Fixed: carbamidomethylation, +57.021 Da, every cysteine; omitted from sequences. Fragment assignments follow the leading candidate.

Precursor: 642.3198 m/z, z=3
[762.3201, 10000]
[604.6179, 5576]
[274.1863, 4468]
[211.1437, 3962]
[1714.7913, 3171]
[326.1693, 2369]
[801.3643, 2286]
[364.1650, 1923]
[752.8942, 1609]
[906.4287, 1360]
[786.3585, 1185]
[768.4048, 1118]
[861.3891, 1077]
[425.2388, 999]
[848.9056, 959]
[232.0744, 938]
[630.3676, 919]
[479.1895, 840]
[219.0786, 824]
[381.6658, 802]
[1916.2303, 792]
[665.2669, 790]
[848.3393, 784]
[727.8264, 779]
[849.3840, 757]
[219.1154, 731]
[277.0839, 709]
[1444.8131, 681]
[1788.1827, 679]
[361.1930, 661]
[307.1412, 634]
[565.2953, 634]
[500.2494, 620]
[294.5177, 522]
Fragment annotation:
y_2: 274.1863
y_13²⁺: 727.8264
y_14²⁺: 801.3643
y_15: 1714.7913
y_16²⁺: 906.4287
y_16³⁺: 604.6179
b_2: 211.1437
y_4-NH3: 500.2494
y_15-H2O²⁺: 848.9056
y_15-NH3²⁺: 849.3840
Call: LPLFNASSAQEVLNEVR plus a calcium ion in place of two protons (+37.947 Da), site not determined
Posterior probability: 40%
Runners-up: -
Observed mass: 1923.938 Da

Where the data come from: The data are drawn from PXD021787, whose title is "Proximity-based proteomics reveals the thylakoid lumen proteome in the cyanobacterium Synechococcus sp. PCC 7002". Species listed for the study: Synechococcus sp. and Picosynechococcus sp. PCC 7002. Recorded for this sample: strain: PCC 7002; material: cells; medium: A+ medium, 37 °C, continuous light; treatment: biotin-phenol 2.5 mM 30 min then H2O2 10 mM 1 min (APEX2 labelling); extract: streptavidin enrichment of biotinylated proteins, on-bead trypsin digest. Proteolysis: trypsin. Tandem mass spectra were obtained on Q Exactive HF-X. The peak lists were processed by MaxQuant, which moves fragments of known charge to their 1+ m/z.